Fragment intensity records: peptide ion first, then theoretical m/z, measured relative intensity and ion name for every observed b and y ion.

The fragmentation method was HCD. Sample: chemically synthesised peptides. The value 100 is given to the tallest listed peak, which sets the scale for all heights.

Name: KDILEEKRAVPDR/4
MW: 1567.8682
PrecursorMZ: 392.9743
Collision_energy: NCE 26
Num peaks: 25
175.119 30 y1+
194.103 30 y3++
244.129 6 b2+
281.172 8 y7+++
290.146 11 y2+
324.186 50 y8+++
357.213 34 b3+
361.877 2 b9+++
367.200 3 y9+++
387.199 100 y3+
394.900 5 b10+++
404.895 22 y10+++
421.254 44 y7++
442.589 19 y11+++
465.593 3 b12+++
470.297 12 b4+
480.932 92 y12+++
485.775 66 y8++
486.267 33 y4+
550.296 84 y9++
557.304 3 y5+
591.846 5 b10++
599.340 8 b5+
606.838 95 y10++
713.405 2 y6+

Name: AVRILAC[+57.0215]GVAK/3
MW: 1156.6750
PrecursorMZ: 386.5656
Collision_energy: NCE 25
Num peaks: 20
147.113 58 y1+
159.113 38 y3++
171.113 8 b2+
218.150 44 y2+
220.653 6 b4++
267.639 20 y5++
277.195 16 b5++
303.157 7 y6++
312.713 8 b6++
317.218 6 y3+
327.214 22 b3+
374.240 90 y4+
440.298 50 b4+
494.292 78 y9++
534.270 100 y5+
543.826 31 y10++
553.382 71 b5+
605.308 68 y6+
624.419 72 b6+
841.471 9 b8+

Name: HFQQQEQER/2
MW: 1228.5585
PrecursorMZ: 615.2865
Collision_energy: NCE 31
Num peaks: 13
175.119 17 y1+
285.135 67 b2+
304.162 3 y2+
432.220 10 y3+
541.252 3 b4+
546.757 8 y8++
561.263 7 y4+
669.310 3 b5+
689.321 15 y5+
798.353 3 b6+
817.380 36 y6+
945.438 100 y7+
1092.507 86 y8+

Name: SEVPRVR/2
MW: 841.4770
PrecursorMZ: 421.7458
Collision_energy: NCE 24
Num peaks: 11
175.119 22 y1+
217.082 49 b2+
264.174 23 y4++
274.187 2 y2+
313.708 100 y5++
316.150 8 b3+
378.230 5 y6++
527.341 33 y4+
569.304 4 b5+
626.410 6 y5+
668.373 13 b6+

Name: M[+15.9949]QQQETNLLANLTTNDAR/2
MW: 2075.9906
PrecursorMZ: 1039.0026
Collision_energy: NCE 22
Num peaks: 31
175.119 9 y1+
246.156 16 y2+
276.101 19 b2+
361.183 12 y3+
404.160 19 b3+
475.226 16 y4+
532.218 16 b4+
576.274 33 y5+
661.261 23 b5+
677.321 56 y6+
762.309 9 b6+
790.405 28 y7+
876.352 7 b7+
901.456 19 y16++
904.448 65 y8+
975.485 100 y9+
989.436 37 b8+
1088.569 63 y10+
1102.520 33 b9+
1173.557 21 b10+
1201.654 21 y11+
1287.600 9 b11+
1315.696 21 y12+
1400.684 23 b12+
1416.744 33 y13+
1501.732 7 b13+
1545.787 21 y14+
1673.845 19 y15+
1801.904 7 y16+
1831.849 5 b16+
1902.886 2 b17+

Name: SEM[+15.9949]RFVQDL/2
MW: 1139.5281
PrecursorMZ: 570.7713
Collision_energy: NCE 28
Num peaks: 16
132.102 26 y1+
217.082 23 b2+
247.129 57 y2+
334.147 5 b5++
375.187 18 y3+
383.681 12 b6++
447.711 13 b7++
474.256 3 y4+
505.224 31 b8++
520.218 8 b4+
667.287 21 b5+
766.355 100 b6+
777.425 6 y6+
894.414 71 b7+
924.461 19 y7+
1009.441 35 b8+

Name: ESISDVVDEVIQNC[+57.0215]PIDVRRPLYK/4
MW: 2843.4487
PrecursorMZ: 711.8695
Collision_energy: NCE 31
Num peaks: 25
147.113 11 y1+
217.082 15 b2+
330.166 2 b3+
466.295 20 y7++
520.313 4 y4+
532.225 3 b5+
553.631 3 y13+++
591.326 5 y14+++
628.877 18 y10++
631.293 10 b6+
667.363 3 y16+++
708.893 22 y11++
730.362 7 b7+
765.914 79 y12++
829.943 100 y13++
845.389 9 b8+
886.485 90 y14++
931.584 13 y7+
936.020 27 y15++
974.431 9 b9+
1000.541 15 y16++
1058.054 40 y17++
1073.500 4 b10+
1107.589 18 y18++
1258.152 3 y21++